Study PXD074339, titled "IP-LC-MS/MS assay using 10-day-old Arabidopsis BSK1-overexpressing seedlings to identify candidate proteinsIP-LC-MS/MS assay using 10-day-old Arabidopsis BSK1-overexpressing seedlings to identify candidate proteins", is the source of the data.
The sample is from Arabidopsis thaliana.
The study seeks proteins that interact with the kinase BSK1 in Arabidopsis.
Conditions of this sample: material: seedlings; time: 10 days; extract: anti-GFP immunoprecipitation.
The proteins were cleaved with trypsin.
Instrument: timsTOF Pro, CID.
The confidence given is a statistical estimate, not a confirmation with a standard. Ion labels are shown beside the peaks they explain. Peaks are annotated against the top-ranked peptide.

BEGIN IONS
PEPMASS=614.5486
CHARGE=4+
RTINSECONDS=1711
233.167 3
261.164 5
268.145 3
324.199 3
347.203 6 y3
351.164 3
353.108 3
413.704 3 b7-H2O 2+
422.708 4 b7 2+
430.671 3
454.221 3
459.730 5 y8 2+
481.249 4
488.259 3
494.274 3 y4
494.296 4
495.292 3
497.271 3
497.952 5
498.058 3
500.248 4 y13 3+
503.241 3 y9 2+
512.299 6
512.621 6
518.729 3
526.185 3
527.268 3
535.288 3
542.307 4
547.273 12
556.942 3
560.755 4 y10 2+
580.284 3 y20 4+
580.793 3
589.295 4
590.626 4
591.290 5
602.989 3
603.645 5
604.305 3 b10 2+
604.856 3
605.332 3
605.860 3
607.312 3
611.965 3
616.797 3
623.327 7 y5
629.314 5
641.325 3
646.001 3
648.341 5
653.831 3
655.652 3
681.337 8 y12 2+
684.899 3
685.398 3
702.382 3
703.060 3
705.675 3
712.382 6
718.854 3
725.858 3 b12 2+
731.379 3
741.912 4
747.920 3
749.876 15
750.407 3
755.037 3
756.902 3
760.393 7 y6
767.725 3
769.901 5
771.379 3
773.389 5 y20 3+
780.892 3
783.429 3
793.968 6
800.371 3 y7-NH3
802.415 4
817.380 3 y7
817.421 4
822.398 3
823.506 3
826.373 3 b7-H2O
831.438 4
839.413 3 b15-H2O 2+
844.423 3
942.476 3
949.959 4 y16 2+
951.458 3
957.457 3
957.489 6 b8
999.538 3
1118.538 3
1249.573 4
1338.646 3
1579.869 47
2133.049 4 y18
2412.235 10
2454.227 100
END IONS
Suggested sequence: HKGSFE[Carbamidomethyl]TIHIQDSTGHEFATR
P(correct): 15%
Runners-up: [Carbamidomethyl]-HKGSFETIHIQDSTGHEFATR (15%); HK[Carbamidomethyl]GSFETIHIQDSTGHEFATR (5%); H[Carbamidomethyl]KGSFETIHIQDSTGHEFATR (5%)
The fragments leave the site open.
Observed mass: 2454.165 Da